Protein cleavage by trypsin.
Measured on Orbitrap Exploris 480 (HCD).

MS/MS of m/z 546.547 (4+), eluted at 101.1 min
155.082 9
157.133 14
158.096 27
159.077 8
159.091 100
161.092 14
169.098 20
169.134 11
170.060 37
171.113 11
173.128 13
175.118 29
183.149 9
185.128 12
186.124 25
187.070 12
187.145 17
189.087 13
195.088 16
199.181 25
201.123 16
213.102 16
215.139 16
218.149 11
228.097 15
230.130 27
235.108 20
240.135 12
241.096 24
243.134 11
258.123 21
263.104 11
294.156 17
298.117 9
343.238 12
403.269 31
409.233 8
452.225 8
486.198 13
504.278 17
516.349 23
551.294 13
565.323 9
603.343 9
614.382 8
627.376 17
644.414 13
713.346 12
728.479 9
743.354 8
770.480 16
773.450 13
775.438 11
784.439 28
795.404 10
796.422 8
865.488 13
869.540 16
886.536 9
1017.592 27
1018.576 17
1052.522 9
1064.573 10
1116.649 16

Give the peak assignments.
218.149 = y2+ +AK | 403.269 = y3+ +K[+57.0215] | 516.349 = y4+ +I | 644.414 = y5+ +Q | 773.450 = y6+ +E | 886.536 = y7+ +L | 1017.592 = y8+ +M | 1116.649 = y9+ +V | 504.278 = y13+++ | 784.439 = y14++ +G | 258.123 = b2+ +WA | 201.123 = y2-NH3+ | 627.376 = y5-NH3+ | 775.438 = y14-H2O++ | 230.130 = a2+ | 294.156 = int. VGH | 159.091 = immonium W

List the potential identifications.
WATSGLGTVGHVMLEQIK[+57.0215]AK
Probability: 90%
Close rivals: none in contention

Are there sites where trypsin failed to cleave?
No site was missed.

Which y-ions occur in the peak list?
y2, y3, y4, y5, y6, y7, y8, y9, y13 and y14.

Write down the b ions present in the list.
b2.

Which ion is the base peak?
That's immonium W at m/z 159.091, in other words the immonium ion of tryptophan.